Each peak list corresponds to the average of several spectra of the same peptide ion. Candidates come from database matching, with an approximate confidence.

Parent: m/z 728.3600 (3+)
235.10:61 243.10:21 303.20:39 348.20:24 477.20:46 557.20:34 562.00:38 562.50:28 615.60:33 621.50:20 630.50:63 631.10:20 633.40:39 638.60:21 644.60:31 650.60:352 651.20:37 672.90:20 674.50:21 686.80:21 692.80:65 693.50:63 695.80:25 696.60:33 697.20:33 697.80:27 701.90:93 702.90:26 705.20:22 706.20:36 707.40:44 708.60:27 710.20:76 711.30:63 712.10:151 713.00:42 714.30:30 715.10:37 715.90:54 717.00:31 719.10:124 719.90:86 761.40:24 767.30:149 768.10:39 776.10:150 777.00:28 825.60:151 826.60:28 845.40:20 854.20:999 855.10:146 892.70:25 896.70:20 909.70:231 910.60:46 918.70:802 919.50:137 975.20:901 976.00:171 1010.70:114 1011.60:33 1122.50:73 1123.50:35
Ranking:
  YAIEGVQYHPESILSEYGK	high, 99%
Modified residues: none | Formula: C100H147N23O32 | Calculated mass: 2182.0582 Da | Backbone bonds with an ion: 9 of 18 | Protein's organism: Schizosaccharomyces pombe | Residues the ladder does not order: P10-K19
Fragment ions: b2 at 235.10, b3 at 348.20, b4 at 477.20, y10++ at 562.00, y11++ at 630.50, b6 at 633.40, y17+++ at 650.60, y12++ at 712.10, b7 at 761.40, y13-NH3++ or y13-H2O++ at 767.30, y13++ at 776.10, y14++ at 825.60, y15++ at 854.20, y16++ at 918.70, y17++ at 975.20, y18++ at 1010.70, y10 at 1122.50, y10 isotope at 1123.50

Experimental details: This one is from Schizosaccharomyces pombe. Dissociation method: CID. Low-resolution MS/MS; allow 0.5 m/z on fragment masses.